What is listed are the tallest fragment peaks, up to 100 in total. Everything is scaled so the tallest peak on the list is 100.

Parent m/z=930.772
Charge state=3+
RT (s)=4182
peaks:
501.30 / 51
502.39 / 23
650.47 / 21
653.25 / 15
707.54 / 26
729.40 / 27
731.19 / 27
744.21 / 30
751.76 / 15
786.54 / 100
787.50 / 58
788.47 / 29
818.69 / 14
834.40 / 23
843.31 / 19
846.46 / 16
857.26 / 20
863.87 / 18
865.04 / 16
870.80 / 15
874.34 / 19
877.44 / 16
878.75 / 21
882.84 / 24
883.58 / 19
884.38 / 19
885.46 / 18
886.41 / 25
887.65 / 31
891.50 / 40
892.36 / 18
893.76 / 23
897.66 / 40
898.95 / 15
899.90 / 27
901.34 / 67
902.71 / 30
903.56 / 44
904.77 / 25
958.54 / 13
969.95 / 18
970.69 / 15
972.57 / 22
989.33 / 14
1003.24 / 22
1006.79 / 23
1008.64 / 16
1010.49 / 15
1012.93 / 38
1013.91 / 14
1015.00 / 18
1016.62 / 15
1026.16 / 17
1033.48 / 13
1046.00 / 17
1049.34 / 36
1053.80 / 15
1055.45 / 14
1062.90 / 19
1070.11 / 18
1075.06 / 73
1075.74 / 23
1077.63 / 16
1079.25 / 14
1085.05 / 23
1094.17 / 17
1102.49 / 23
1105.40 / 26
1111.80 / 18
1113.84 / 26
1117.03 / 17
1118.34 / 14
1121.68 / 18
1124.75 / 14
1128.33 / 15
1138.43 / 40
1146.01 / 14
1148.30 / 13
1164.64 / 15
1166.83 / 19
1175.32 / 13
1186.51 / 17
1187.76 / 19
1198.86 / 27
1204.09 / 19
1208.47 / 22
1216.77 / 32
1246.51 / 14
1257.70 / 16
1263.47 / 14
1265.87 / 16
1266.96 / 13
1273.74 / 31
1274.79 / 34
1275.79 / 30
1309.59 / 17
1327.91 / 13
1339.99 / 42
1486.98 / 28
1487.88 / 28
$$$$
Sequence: NMITGAAQMDGAILVC[+71.0371]SAADGPMPQTR
Confidence in the match: weak
Runners-up: -
Measured neutral mass: 2789.294 Da
Matched peaks: 501.30 y4+, 729.40 y6+, 744.21 b15++, 786.54 y7+, 901.34 y8+, 972.57 y9+, 1033.48 b10+, 1216.77 y24++, 1274.79 b13+, 1275.79 b13+ iso1, 1486.98 b15+, 1487.88 b15+ iso1

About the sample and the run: The digestion used trypsin. The fragment scans are low resolution (about ±0.5 m/z).